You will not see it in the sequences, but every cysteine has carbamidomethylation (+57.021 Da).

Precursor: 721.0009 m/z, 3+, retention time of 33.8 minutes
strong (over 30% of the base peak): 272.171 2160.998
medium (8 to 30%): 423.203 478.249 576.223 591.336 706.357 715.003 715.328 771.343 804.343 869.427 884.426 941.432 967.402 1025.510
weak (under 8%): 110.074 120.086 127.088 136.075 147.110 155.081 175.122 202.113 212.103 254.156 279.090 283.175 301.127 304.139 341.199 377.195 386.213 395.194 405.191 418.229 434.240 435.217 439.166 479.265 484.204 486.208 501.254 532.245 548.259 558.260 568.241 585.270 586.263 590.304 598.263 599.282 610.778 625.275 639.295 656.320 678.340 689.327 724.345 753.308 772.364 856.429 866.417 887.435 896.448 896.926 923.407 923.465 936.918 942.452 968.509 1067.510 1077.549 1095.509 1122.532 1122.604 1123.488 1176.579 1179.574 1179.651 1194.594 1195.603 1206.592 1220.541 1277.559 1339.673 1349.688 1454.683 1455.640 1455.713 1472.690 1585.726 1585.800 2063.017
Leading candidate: EGVHYGAGIGPGVYDIHS[Phospho]PR (prob. 0.99)
Calculated monoisotopic mass: 2159.9790 Da | Error: +0.9 ppm | Share of listed intensity explained: 75% | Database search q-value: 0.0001 | Measured neutral mass: 2159.981 Da
Identified fragments:
110.074,immonium H
136.075,immonium Y
155.081,internal GP
175.122,y1
212.103,b4 2+
272.171,y2
341.199,y3-H3PO4
405.191,b4-H2O
423.203,b4
435.217,y7-H3PO4 2+
439.166,y3
478.249,y4-H3PO4
484.204,y7 2+
548.259,b12 2+
568.241,b5-H2O
576.223,y4
586.263,b5
590.304,y11-H3PO4 2+
591.336,y5-H3PO4
610.778,y10 2+
625.275,b6-H2O
639.295,y11 2+
706.357,y6-H3PO4
715.003,parent-H2O 3+
715.328,parent-NH3 3+
724.345,y13 2+
771.343,b8
804.343,y6
856.429,a9
866.417,b9-H2O
869.427,y7-H3PO4
884.426,b9
941.432,b10
967.402,y7
968.509,y8-H3PO4
1025.510,y9-H3PO4
1095.509,b12
1123.488,y9
1176.579,b13-H2O
1179.574,y11-H3PO4
1194.594,b13
1220.541,y10
1277.559,y11
1349.688,y13-H3PO4
1454.683,b15-H2O
1472.690,b15
2160.998,parent

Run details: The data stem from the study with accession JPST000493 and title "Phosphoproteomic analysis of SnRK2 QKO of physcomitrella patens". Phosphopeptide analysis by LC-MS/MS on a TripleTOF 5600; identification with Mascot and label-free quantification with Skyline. Sample details: organism: Physcomitrella patens. The protease here was trypsin. Instrument of acquisition: TripleTOF 5600.